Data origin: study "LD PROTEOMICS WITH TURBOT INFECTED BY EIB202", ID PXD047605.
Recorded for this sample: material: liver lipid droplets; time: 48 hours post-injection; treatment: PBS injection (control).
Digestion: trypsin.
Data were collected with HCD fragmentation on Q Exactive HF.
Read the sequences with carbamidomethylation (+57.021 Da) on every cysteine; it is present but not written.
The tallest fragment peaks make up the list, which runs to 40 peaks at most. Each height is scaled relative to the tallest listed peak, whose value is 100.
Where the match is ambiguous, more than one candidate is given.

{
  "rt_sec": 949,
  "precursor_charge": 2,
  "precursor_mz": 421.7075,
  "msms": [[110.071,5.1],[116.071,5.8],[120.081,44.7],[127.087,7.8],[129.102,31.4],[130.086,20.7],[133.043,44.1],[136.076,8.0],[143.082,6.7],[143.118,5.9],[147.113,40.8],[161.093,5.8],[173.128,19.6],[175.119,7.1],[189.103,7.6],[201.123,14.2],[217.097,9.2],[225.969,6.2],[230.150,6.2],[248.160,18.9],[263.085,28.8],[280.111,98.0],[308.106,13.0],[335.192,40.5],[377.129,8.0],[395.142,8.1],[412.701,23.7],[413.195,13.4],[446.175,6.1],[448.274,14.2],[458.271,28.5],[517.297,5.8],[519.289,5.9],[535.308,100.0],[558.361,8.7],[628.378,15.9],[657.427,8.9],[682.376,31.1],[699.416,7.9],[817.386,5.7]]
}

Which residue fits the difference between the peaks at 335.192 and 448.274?
Subtraction gives 113.082, which matches the residue mass of leucine or isoleucine (L/I) (113.084).

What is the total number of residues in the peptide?
Residues: 7.

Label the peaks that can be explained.
  147.113 y1
  248.160 y2
  335.192 y3
  448.274 y4
  535.308 y5
  682.376 y6
  308.106 b2
  395.142 b3
  129.102 y1-18
  130.086 y1-17
  230.150 y2-18
  517.297 y5-18
  377.129 b3-18
  133.043 a1
  280.111 a2
  412.701 precursor-18(2+)
  413.195 precursor-17(2+)
  173.128 internal-SL-28
  201.123 internal-SL
  120.081 imm. F

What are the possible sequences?
  CFSLSTK [0.99]

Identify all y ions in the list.
y1, y2, y3, y4, y5 and y6.

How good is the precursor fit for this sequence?
From the calculated m/z, 421.7075, an error of +0.1 ppm follows.

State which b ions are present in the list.
b2 and b3.

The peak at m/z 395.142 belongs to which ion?
Identity of m/z 395.142: b3 - the first 3 residues (CFS), charge 1+.